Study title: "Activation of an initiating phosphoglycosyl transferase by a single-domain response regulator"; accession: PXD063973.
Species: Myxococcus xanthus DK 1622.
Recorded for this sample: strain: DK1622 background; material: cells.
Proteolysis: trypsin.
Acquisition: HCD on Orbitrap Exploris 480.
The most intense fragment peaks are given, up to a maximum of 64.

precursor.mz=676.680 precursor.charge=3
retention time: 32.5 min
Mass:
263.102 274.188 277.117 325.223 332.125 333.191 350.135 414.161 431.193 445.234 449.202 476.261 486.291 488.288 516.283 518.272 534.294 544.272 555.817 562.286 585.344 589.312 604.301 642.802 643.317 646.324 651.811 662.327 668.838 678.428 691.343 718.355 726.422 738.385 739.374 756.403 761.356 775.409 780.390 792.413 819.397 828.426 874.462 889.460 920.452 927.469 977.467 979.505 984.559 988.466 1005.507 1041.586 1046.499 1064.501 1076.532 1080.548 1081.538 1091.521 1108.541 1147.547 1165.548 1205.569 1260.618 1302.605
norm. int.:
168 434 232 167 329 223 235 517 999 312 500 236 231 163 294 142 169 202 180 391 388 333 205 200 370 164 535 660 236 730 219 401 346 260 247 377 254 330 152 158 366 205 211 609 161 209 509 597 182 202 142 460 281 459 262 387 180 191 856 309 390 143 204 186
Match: VGPVYPLPGGSDPTMGWVAK
Estimated probability: 0.90
Runners-up: none
Mods: none; Calculated monoisotopic mass: 2027.0186 Da; Share of listed intensity explained: 16%; Backbone bonds with an ion: 6 of 19; Species: Myxococcus xanthus; Residues the ladder does not order: V1-Y5, P6-L7, S11-D12, T14-K20
Identified fragments: y8 2+ (445.234); a5 (488.288); b5 (516.283); y13-H2O 2+ (642.802); y13 2+ (651.811); b7 (726.422); y7 (792.413); y8 (889.460); y18-H2O 2+ (927.469); y10 (1091.521); y12 (1205.569); y13 (1302.605)